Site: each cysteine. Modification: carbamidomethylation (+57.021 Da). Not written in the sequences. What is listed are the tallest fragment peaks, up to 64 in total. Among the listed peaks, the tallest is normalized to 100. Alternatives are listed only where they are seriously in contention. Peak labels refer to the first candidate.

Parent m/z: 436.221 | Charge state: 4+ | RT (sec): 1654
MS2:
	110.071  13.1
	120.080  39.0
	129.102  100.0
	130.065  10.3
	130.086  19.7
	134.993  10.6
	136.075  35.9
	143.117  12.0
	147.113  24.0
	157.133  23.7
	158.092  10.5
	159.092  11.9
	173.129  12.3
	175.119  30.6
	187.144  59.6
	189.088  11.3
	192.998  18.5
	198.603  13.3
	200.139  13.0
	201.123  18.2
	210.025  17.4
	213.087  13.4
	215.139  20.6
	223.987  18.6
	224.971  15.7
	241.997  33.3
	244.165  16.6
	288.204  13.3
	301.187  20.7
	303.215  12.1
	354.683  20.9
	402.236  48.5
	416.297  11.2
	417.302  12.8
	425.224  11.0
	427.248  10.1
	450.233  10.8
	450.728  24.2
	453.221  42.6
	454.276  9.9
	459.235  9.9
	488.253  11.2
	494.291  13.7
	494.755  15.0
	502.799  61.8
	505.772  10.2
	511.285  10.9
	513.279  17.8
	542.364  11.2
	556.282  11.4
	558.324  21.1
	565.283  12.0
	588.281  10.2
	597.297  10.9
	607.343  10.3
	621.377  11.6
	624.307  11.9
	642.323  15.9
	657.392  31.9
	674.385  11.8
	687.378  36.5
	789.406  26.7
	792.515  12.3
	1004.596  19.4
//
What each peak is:
y1+ 147.113
y3+ 416.297
y5+ 674.385
y6+ 789.406
y7++ 459.235
y8++ 494.755
y1-H2O+ 129.102
y1-NH3+ 130.086
y3-NH3++ 200.139
y7-H2O++ 450.233
y7-NH3++ 450.728
b3-H2O++ 198.603
b4-H2O+ 453.221
imm W 159.092
ID: EQRGPWAQDEERLK (prob. 90%)
Modifications: none | Calculated monoisotopic mass: 1740.8543 Da | Bonds covered: 6 of 13 | Precursor neutral mass: 1740.855 Da

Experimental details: Sampled organism(s): Mus musculus. Enzyme used for proteolysis: trypsin. The spectra come from Orbitrap Eclipse, and fragmentation was by HCD.